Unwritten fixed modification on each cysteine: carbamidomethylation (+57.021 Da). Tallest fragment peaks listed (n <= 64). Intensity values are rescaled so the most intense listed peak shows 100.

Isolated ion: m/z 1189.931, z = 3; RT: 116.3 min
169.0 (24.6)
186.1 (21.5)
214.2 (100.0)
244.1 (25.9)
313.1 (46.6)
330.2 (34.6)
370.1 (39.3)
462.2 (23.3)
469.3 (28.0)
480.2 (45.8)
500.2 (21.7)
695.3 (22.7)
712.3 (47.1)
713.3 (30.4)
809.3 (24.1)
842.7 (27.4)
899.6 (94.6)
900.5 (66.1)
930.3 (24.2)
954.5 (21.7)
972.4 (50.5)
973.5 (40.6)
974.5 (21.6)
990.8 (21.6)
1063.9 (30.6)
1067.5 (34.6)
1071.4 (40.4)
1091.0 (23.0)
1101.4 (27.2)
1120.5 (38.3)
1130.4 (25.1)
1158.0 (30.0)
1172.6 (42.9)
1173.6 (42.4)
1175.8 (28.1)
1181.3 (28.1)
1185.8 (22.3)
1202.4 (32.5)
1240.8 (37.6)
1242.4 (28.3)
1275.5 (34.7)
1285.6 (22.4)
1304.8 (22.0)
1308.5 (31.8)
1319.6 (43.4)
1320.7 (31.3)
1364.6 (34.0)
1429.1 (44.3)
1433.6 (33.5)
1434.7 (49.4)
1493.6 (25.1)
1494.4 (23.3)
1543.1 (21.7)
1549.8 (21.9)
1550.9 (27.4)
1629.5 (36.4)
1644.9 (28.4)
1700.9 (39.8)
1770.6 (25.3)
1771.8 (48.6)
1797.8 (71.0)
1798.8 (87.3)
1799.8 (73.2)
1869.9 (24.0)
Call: VNVK(+27.99)NEEIDEMIKEAPGPINFTVFLTMFGEK (0.90)
Modified residues: formylation on K4
Formula: C161H251N37O50S2
Calculated monoisotopic mass: 3566.7677 Da
Matched intensity: 47%
Organism: Homo sapiens
Measured neutral mass: 3566.771 Da
Residues the ladder does not order: V1-N2, I8-E10, K13-A15, G17-I19, F24-M27, F28-K31
Peak assignments:
| m/z | ion |
|---|---|
| 214.2 | b(2)+ |
| 899.6 | y(16)++ |
| 1798.8 | y(16)+ isotope |
| 1797.8 | y(16)+ |
| 972.4 | y(8)+ |
| 712.3 | y(6)+ or b(6)+ |
| 313.1 | b(3)+ |
| 480.2 | y(4)+ |
| 1429.1 | y(25)++ or b(25)++ |
| 1319.6 | y(11)+ |
| 1172.6 | y(10)+ |
| 1071.4 | y(9)+ |
| 1700.9 | y(15)+ |
| 1120.5 | y(20)++ |
| 1364.6 | y(24)++ |
| 1433.6 | y(12)+ |
| 1320.7 | y(11)+ isotope |
| 1063.9 | y(19)++ |
| 469.3 | b(4)+ |
| 1493.6 | y(26)++ |
| 462.2 | y(4)-H2O+ |
| 695.3 | b(6)-NH3+ or y(6)-NH3+ |
| 1185.8 | y(21)++ |
| 954.5 | b(8)+ or y(8)-H2O+ |
| 186.1 | a(2)+ |

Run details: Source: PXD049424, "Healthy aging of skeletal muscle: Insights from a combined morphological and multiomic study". The biological material was derived from Homo sapiens. Cryosections lysed in SDS buffer with sonication, reduced (TCEP), alkylated (IAA), S-Trap trypsin digestion; nano-LC C18 120 min gradient, DIA acquisition on Orbitrap with iRT standards; MaxQuant library-based LFQ. Conditions of this sample: material: skeletal muscle biopsy; clinical group: healthy (no neuromuscular disorder); extract: whole tissue protein lysate, tryptic digest. The digestion used trypsin. The spectra come from Orbitrap Fusion Lumos, and fragmentation was by HCD. MS2 resolution: low (0.5 m/z tolerance).